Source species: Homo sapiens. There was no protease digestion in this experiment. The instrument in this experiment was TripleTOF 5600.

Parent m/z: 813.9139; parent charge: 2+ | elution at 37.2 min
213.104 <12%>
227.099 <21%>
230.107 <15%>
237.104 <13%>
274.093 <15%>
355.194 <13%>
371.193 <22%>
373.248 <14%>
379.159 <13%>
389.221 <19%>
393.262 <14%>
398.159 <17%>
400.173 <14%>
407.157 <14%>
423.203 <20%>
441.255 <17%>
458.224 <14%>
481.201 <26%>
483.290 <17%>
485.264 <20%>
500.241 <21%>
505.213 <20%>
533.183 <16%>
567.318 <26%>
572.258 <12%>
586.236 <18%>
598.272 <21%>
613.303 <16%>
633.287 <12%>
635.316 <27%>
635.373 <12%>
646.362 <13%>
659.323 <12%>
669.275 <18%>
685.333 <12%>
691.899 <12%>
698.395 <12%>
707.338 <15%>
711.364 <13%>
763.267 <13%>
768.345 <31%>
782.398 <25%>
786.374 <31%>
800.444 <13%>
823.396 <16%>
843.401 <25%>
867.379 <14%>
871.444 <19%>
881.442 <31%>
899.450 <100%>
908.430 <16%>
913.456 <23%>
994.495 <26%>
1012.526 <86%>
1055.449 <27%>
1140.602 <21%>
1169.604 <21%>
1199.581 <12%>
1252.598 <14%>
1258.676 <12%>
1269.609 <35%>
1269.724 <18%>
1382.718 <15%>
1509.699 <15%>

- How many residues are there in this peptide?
  15 residues.

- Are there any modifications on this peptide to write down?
  No, nothing to report.

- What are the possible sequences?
  VPGDQTSTIIQELEP
P(correct): 99%

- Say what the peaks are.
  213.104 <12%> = ?
227.099 <21%> = y2-H2O
230.107 <15%> = ?
237.104 <13%> = ?
274.093 <15%> = ?
355.194 <13%> = ?
371.193 <22%> = IQE internal
373.248 <14%> = ?
379.159 <13%> = ?
389.221 <19%> = ?
393.262 <14%> = ?
398.159 <17%> = ?
400.173 <14%> = ?
407.157 <14%> = ?
423.203 <20%> = ?
441.255 <17%> = ?
458.224 <14%> = ?
481.201 <26%> = ?
483.290 <17%> = ?
485.264 <20%> = ?
500.241 <21%> = ?
505.213 <20%> = ?
533.183 <16%> = ?
567.318 <26%> = ?
572.258 <12%> = ?
586.236 <18%> = ?
598.272 <21%> = b6
613.303 <16%> = ?
633.287 <12%> = ?
635.316 <27%> = ?
635.373 <12%> = ?
646.362 <13%> = ?
659.323 <12%> = ?
669.275 <18%> = ?
685.333 <12%> = ?
691.899 <12%> = ?
698.395 <12%> = ?
707.338 <15%> = ?
711.364 <13%> = y6-NH3
763.267 <13%> = ?
768.345 <31%> = b8-H2O
782.398 <25%> = ?
786.374 <31%> = b8
800.444 <13%> = ?
823.396 <16%> = ?
843.401 <25%> = ?
867.379 <14%> = ?
871.444 <19%> = ?
881.442 <31%> = b9-H2O
899.450 <100%> = b9
908.430 <16%> = ?
913.456 <23%> = ?
994.495 <26%> = ?
1012.526 <86%> = b10
1055.449 <27%> = ?
1140.602 <21%> = b11
1169.604 <21%> = ?
1199.581 <12%> = ?
1252.598 <14%> = b12-NH3
1258.676 <12%> = y11
1269.609 <35%> = b12
1269.724 <18%> = ?
1382.718 <15%> = b13
1509.699 <15%> = ?

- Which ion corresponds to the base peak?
  You are looking at b9 at m/z 899.450, which corresponds to the first 9 residues (VPGDQTSTI), charge 1+.

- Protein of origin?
  Tenascin (TNC, P24821), residues 670 to 684.

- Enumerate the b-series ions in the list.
  b6, b8, b9, b10, b11, b12 and b13.